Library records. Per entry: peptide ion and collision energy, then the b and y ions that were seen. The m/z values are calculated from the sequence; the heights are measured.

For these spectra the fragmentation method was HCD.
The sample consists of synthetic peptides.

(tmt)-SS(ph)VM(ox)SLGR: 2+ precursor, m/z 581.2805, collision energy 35
175.119|100 <y1>
232.140|31 <y2>
317.202|37 <b1>
345.224|26 <y3>
432.257|51 <y4>
484.201|35 <b2>
579.292|17 <y5>
583.269|12 <b3>
678.360|38 <y6>
730.304|12 <b4>
987.442|7 <b7>

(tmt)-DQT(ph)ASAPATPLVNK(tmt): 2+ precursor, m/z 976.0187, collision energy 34
345.197|58 <b1>
376.276|74 <y1>
473.256|30 <b2>
490.319|66 <y2>
589.387|36 <y3>
799.524|100 <y5>
883.376|7 <b6>
900.572|22 <y6>
1068.661|80 <y8>
1139.699|18 <y9>
1226.731|19 <y10>
1297.768|16 <y11>

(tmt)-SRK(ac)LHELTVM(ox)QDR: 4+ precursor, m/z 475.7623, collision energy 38
175.119|29 <y1>
215.141|3 <b3 3+>
290.146|7 <y2>
298.522|8 <b5 3+>
341.536|18 <b6 3+>
378.750|6 <b4 2+>
379.231|7 <b7 3+>
412.914|3 <b8 3+>
418.204|19 <y3>
447.280|74 <b5 2+>
511.801|100 <b6 2+>
565.240|24 <y4>
568.343|29 <b7 2+>
618.867|15 <b8 2+>
664.308|7 <y5>
765.356|3 <y6>

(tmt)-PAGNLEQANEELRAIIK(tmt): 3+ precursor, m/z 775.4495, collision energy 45
327.223|3 <b1>
376.276|100 <y1>
398.260|22 <b2>
415.295|5 <y5 2+>
455.282|16 <b3>
471.837|12 <y6 2+>
489.360|45 <y2>
536.358|5 <y7 2+>
569.324|55 <b4>
602.444|17 <y3>
673.481|27 <y4>
682.409|33 <b5>
693.419|3 <y10 2+>
811.451|38 <b6>
821.970|2 <y12 2+>
826.434|6 <b13 2+>
829.582|2 <y5>
939.510|21 <b7>
942.666|6 <y6>
964.044|3 <y15 2+>
1010.547|11 <b8>
1124.590|5 <b9>
1200.751|3 <y8>
1253.632|4 <b10>
1314.794|4 <y9>
1385.831|5 <y10>
1513.890|6 <y11>
1642.932|5 <y12>

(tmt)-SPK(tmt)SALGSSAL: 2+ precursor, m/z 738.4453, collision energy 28
132.102|1 <y1>
203.139|4 <y2>
290.171|2 <y3>
317.202|34 <b1>
434.225|2 <y5>
465.295|17 <b5 2+>
521.837|42 <b6 2+>
547.309|2 <y6>
550.347|20 <b7 2+>
593.863|43 <b8 2+>
618.346|1 <y7>
637.379|75 <b9 2+>
672.898|100 <b10 2+>
771.513|2 <b3>
858.545|1 <b4>
1099.688|2 <b7>
1159.688|12 <y10>
1186.720|1 <b8>

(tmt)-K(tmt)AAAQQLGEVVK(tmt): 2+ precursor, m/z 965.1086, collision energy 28
376.276|100 <y1>
475.344|47 <y2>
528.832|14 <b6 2+>
574.413|36 <y3>
585.374|11 <b7 2+>
587.428|56 <b1>
613.885|10 <b8 2+>
658.465|28 <b2>
678.406|62 <b9 2+>
703.455|9 <y4>
727.940|30 <b10 2+>
729.502|30 <b3>
760.477|41 <y5>
777.474|14 <b11 2+>
800.539|26 <b4>
873.561|25 <y6>
928.598|31 <b5>
1001.619|15 <y7>
1056.657|40 <b6>
1129.678|15 <y8>
1169.741|32 <b7>
1200.715|21 <y9>
1226.762|13 <b8>
1271.752|20 <y10>
1342.789|35 <y11>
1355.805|52 <b9>
1454.873|44 <b10>
1553.942|41 <b11>

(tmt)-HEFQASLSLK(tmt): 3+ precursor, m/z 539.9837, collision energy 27
322.174|6 <b3 2+>
345.242|2 <y4 2+>
367.229|6 <b1>
376.276|61 <y1>
386.203|67 <b4 2+>
421.722|52 <b5 2+>
465.238|33 <b6 2+>
489.360|48 <y2>
496.272|9 <b2>
521.780|4 <b7 2+>
565.296|11 <b8 2+>
576.392|100 <y3>
643.340|19 <b3>
689.476|20 <y4>
771.399|9 <b4>
776.508|19 <y5>
842.436|7 <b5>
847.545|9 <y6>
929.468|9 <b6>
1042.552|2 <b7>

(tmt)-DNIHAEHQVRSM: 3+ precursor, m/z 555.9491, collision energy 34
150.058|2 <y1>
237.090|2 <y2>
345.197|15 <b1>
355.195|73 <b4 2+>
379.192|31 <y6 2+>
390.714|31 <b5 2+>
393.191|6 <y3>
443.714|4 <y7 2+>
455.235|27 <b6 2+>
459.240|42 <b2>
479.232|19 <y8 2+>
492.260|21 <y4>
523.764|21 <b7 2+>
547.762|17 <y9 2+>
572.324|100 <b3>
587.794|12 <b8 2+>
620.318|35 <y5>
637.328|4 <b9 2+>
661.325|8 <y11 2+>
709.383|21 <b4>
757.377|44 <y6>
780.420|6 <b5>
886.420|31 <y7>
909.463|12 <b6>
957.457|31 <y8>
1094.516|4 <y9>